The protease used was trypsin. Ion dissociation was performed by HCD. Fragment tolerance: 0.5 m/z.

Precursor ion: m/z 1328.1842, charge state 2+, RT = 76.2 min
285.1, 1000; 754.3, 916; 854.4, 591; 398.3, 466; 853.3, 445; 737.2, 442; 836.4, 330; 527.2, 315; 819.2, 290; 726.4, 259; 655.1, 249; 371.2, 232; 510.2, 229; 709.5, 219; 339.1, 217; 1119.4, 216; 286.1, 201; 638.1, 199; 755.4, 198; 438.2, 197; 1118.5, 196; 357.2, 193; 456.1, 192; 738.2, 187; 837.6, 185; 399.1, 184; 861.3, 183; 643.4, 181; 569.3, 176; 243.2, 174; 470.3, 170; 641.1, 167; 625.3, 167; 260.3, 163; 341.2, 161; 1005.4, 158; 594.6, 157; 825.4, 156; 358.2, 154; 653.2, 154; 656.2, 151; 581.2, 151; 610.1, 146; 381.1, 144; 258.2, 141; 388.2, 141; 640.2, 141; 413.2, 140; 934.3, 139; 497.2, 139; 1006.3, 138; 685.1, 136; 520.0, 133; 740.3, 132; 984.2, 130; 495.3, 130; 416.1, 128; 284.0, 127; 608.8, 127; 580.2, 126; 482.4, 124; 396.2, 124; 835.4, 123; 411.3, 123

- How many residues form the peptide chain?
  Residues: 23.

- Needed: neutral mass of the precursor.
  First m/z − 1.00728, then × 2: 2654.354 Da.

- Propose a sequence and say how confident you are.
  NGLLEQVVPDQNVMLADWLEMLK 0.99

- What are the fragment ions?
  260.3 y2; 285.1 b3; 381.1 b4-17; 398.3 b4; 510.2 b5-17; 527.2 b5; 655.1 b6; 726.4 a7; 737.2 b7-17; 738.2 b7-17 isotope; 754.3 b7; 755.4 b7 isotope; 819.2 y6; 825.4 a8; 835.4 b8-18; 836.4 b8-17; 853.3 b8; 934.3 y7; 1005.4 y8; 1118.5 y9

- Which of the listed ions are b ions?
  b3, b4, b5, b6, b7 and b8.

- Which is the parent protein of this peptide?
  tRNA threonylcarbamoyladenosine biosynthesis protein TsaB (tsaB, O05516), residues 130 to 152.

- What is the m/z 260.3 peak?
  The ion y2 gives the peak at m/z 260.3; it corresponds to the last 2 residues (LK), charge 1+.